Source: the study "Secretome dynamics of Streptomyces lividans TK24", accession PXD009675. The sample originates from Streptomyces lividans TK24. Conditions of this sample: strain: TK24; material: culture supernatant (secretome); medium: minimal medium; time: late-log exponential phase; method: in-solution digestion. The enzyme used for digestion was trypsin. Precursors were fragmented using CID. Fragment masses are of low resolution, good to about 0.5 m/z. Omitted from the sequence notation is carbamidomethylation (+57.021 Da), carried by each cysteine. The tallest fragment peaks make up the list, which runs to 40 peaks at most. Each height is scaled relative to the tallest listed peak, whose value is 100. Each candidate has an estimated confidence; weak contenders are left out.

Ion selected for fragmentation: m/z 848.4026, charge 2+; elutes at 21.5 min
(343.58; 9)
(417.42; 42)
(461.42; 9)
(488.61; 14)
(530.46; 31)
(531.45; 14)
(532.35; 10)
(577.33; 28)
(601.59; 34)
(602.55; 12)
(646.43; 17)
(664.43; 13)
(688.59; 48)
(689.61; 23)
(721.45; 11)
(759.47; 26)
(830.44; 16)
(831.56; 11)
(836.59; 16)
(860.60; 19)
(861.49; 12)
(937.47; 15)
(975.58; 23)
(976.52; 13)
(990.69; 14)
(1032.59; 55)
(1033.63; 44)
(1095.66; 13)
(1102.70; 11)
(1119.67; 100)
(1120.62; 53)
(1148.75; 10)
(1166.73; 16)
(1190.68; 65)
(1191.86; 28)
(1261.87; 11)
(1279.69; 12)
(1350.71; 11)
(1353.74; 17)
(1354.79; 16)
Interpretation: AEAAYASGDTASALANGR, probability 99%
Monoisotopic mass: 1694.7860 Da
Precursor error: +2.7 ppm
Explained intensity: 90%
Backbone bonds with an ion: 12 of 17
Source protein: Secreted protein (SLIV_07145, A0ABM5QX61)
Protein positions: 595-612
Observed mass: 1694.791 Da
Stretches of unproven order: A1-A4, N16-R18
Fragment annotation: 417.42 y4+; 530.46 y5+; 601.59 y6+; 688.59 y7+; 759.47 y8+; 860.60 y9+; 975.58 y10+; 488.61 y10++; 1032.59 y11+; 1119.67 y12+; 1190.68 y13+; 1353.74 y14+; 577.33 b6+; 664.43 b7+; 721.45 b8+; 836.59 b9+; 937.47 b10+; 1095.66 b12+; 1166.73 b13+; 1279.69 b14+; 1350.71 b15+; 1102.70 y12-NH3+; 646.43 b7-H2O+; 531.45 y5+ isotope; 602.55 y6+ isotope; 689.61 y7+ isotope; 861.49 y9+ isotope; 976.52 y10+ isotope; 1033.63 y11+ isotope; 1120.62 y12+ isotope; 1191.86 y13+ isotope; 1354.79 y14+ isotope